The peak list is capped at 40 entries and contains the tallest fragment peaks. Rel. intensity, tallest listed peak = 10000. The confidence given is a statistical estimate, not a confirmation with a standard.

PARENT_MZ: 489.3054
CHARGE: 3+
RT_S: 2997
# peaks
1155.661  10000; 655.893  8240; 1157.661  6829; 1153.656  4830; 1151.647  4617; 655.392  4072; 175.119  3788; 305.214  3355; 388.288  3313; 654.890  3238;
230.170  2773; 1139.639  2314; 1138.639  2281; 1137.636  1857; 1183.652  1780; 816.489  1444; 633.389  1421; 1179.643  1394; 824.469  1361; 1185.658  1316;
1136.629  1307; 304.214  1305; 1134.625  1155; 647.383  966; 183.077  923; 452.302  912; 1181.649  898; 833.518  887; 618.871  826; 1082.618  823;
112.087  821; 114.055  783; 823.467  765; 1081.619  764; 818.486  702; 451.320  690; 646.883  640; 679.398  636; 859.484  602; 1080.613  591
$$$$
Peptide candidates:
1. [Acetyl]-ASK[TMTpro]PEK[TMTpro]R, fairly confident, 90%
PTMs: acetylation on the N-terminus, a TMTpro tag on K3 and a TMTpro tag on K6 | Elemental formula: C52[13C]14H114N14[15N]4O18 | Calculated monoisotopic mass: 1464.8910 Da | Error: +2.3 ppm | Matched intensity: 18% | Bond coverage: 4 of 6 | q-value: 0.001 | Protein: Filamin-binding LIM protein 1 (FBLIM1, Q8WUP2) | Precursor neutral mass: 1464.894 Da | Stretches of unproven order: S2-K3, P4-E5
Ions assigned:
m/z 112.087: imm R-NH3
m/z 114.055: b1
m/z 175.119: y1
m/z 183.077: b2-H2O
m/z 304.214: y2^2
m/z 305.214: tag ion
m/z 633.389: b3
m/z 816.489: y4-NH3
m/z 833.518: y4
m/z 859.484: b5

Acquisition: Species sampled: Homo sapiens. The proteins were cleaved with trypsin. Fragmentation: HCD; instrument: Orbitrap Exploris 480.